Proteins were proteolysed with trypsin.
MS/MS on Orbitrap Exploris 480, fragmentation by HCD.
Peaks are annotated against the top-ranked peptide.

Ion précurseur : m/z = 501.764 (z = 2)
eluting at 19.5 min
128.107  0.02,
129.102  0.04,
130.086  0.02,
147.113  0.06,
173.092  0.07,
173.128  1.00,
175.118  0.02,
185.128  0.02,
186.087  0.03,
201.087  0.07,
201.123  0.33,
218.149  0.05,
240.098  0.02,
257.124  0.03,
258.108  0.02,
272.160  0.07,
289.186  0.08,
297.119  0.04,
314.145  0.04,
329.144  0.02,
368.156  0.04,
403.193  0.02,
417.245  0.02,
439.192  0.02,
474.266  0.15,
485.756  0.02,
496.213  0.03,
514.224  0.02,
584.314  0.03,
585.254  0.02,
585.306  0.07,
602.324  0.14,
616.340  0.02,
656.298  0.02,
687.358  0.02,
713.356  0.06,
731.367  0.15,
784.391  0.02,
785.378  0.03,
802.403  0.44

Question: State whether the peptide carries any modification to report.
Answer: No modification to report.

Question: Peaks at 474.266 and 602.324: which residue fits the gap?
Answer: The distance between the peaks is 128.058, which fits the residue mass of glutamine (Q), 128.059.

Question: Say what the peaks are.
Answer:
m/z 173.128: a2
m/z 802.403: y8
m/z 201.123: b2
m/z 731.367: y7
m/z 474.266: y5
m/z 602.324: y6
m/z 289.186: y3
m/z 201.087: int. AE
m/z 272.160: b3
m/z 173.092: int. AE-CO
m/z 147.113: y1
m/z 713.356: y7-H2O
m/z 218.149: y2
m/z 129.102: y1-H2O
m/z 314.145: int. QGQ
m/z 785.378: b8
m/z 257.124: int. GQA
m/z 186.087: int. QG
m/z 417.245: y4
m/z 329.144: int. AEQ
m/z 130.086: y1-NH3
m/z 258.108: int. EQ
m/z 185.128: int. LA
m/z 240.098: int. EQ-H2O
m/z 784.391: y8-H2O

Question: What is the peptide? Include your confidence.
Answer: SLAEQGQAAK (0.99)

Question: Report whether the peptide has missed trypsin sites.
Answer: None.